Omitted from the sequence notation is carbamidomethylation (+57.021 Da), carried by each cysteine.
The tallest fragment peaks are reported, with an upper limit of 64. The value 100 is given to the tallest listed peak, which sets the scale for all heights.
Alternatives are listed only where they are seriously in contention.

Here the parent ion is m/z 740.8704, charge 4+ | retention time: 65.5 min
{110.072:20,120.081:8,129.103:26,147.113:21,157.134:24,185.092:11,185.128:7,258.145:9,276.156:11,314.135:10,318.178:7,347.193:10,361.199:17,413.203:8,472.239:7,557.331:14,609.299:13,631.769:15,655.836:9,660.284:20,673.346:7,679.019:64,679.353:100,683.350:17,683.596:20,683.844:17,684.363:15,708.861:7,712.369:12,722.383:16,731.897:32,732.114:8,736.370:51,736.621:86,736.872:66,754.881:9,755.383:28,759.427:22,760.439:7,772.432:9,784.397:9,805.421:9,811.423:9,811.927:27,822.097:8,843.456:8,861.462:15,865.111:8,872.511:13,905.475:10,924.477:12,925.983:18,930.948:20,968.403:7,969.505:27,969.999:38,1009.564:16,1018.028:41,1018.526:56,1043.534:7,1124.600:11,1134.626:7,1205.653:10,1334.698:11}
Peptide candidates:
  ETHELGAHFESLADKVTDHAAANVVGNK | 90%
Calculated mass: 2959.4424 Da; Observed mass: 2959.452 Da
Assignments:
147.11: y1 +K
318.18: y3 +GN
772.43: y8
805.42: y16 2+
905.48: y18 2+ +SL
970.00: y19 2+ +E
1043.53: y20 2+ +F
784.40: y23 3+ +GAH
822.10: y24 3+ +L
865.11: y25 3+ +E
683.35: y26 4+ +H
129.10: y1-H2O
684.36: y7-NH3
736.37: prec-H2O 4+
110.07: immonium H
120.08: immonium F
683.60: y26 4+ M+1
683.84: y26 4+ M+2
736.62: prec-H2O 4+ M+1
736.87: prec-H2O 4+ M+2

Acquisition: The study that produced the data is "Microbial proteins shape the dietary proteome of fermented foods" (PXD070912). Experimental condition: material: tempeh; extract: SDS lysate, S-Trap tryptic peptides. Protease: trypsin. Run on Orbitrap Exploris 480, fragmented with HCD.